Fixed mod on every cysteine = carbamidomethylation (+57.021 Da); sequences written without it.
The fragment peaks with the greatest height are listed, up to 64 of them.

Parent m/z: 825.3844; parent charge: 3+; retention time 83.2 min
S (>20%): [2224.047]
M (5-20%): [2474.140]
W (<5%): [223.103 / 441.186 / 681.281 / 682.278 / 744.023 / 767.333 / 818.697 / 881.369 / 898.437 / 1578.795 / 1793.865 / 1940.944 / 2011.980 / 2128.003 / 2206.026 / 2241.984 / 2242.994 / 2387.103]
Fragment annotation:
- y19, 2224.05
- precursor, 2474.14
- y19-H2O, 2206.03
- y7, 881.37
- y6, 767.33
- y20, 2387.10
- y17, 2011.98
- y15, 1793.87
- y16, 1940.94
- y7++, 441.19
- b6, 681.28
Potential peptides:
1. SYPDAFTDLKDININWDDFGK - 0.90
Elemental formula: C113H160N26O37
Calculated monoisotopic mass: 2473.1438 Da
Error: -5.0 ppm
Residues whose order the peaks leave open: P3-D4, T7-I14, W16-K21

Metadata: The digestion used trypsin.